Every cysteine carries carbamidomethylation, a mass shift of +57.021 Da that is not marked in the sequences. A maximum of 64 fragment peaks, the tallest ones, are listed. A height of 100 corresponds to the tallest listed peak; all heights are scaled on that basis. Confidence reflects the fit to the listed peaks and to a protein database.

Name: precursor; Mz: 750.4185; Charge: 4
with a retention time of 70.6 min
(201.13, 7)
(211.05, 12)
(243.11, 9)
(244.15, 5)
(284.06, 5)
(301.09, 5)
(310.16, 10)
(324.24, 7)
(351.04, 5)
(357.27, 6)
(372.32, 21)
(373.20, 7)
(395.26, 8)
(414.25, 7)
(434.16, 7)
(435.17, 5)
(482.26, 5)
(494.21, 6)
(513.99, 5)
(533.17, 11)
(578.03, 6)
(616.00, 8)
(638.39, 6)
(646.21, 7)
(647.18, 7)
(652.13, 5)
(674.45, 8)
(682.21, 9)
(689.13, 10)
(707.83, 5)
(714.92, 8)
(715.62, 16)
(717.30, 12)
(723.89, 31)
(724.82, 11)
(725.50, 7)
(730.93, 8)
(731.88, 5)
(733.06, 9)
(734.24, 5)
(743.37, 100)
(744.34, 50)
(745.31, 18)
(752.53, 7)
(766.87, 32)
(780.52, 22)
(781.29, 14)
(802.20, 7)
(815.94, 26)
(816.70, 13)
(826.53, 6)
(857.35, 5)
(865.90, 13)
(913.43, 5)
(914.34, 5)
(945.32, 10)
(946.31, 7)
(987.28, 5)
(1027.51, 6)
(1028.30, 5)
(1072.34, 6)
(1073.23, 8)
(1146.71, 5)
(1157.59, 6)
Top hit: VPLIAVGSIHSADDALAVIENGIPLVAMGR
Estimated probability: 99%
Precursor error: +4.3 ppm
Matched intensity: 46%
From protein: Probable NADH-dependent flavin oxidoreductase YqiG (yqiG, P54524)
Location: 290-319
Order taken from the database: V1-L3, I4-I9, H10-A15, I19-E20, G22-I23, A27-R30
Matched peaks: b_3 at 310.16, y_7++ at 372.32, a_4 at 395.26, y_4 at 434.16, y_5 at 533.17, y_6 at 646.21, y_21+++ at 717.30, b_15++ at 723.89, y_7 at 743.37, y_7 13C at 744.34, b_16++ at 780.52, b_17++ at 815.94, b_18++ at 865.90, y_9 at 913.43, y_10 at 1027.51

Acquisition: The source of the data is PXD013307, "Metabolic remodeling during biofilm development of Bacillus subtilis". Organism: Bacillus subtilis subsp. subtilis NCIB 3610 = ATCC 6051 = DSM 10. Sample conditions: strain: NCIB 3610; material: pellicle biofilm cells; time: 32 h. Cleaved with trypsin. The technique used to fragment the peptides was HCD. Fragment m/z values are accurate only to about 0.5.